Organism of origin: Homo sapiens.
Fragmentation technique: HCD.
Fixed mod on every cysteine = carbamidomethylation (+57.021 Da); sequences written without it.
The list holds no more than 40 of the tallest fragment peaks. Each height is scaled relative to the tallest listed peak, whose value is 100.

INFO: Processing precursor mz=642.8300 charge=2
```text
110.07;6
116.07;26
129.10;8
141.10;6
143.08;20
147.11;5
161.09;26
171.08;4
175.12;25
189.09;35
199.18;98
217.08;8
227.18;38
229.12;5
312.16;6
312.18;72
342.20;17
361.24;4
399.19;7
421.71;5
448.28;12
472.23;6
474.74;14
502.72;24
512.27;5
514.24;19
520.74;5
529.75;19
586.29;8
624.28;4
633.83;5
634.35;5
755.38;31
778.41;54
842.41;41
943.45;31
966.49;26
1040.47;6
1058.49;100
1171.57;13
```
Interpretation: LLDTSIQSDHR
Confidence: confident
Precursor mass error: -1.2 ppm; Intensity explained: 75%; Backbone bonds with an ion: 8 of 10; Protein: Proprotein convertase subtilisin/kexin type 9 (PCSK9, Q8NBP7); Residues: 184-194; Taxon: Homo sapiens
Ion assignments:
```text
110.07;6 [immonium H]
116.07;26 [unassigned]
129.10;8 [unassigned]
141.10;6 [unassigned]
143.08;20 [unassigned]
147.11;5 [unassigned]
161.09;26 [internal TS-28]
171.08;4 [internal TS-18]
175.12;25 [y1]
189.09;35 [internal TS]
199.18;98 [a2]
217.08;8 [internal DT]
227.18;38 [b2]
229.12;5 [internal LD]
312.16;6 [unassigned]
312.18;72 [y2]
342.20;17 [b3]
361.24;4 [unassigned]
399.19;7 [unassigned]
421.71;5 [y7^2+]
448.28;12 [unassigned]
472.23;6 [y8^2+]
474.74;14 [unassigned]
502.72;24 [unassigned]
512.27;5 [b5-18]
514.24;19 [y4]
520.74;5 [y9-18^2+]
529.75;19 [y9^2+]
586.29;8 [y10^2+]
624.28;4 [y5-18]
633.83;5 [precursor-18^2+]
634.35;5 [unassigned]
755.38;31 [y6]
778.41;54 [unassigned]
842.41;41 [y7]
943.45;31 [y8]
966.49;26 [unassigned]
1040.47;6 [y9-18]
1058.49;100 [y9]
1171.57;13 [y10]
```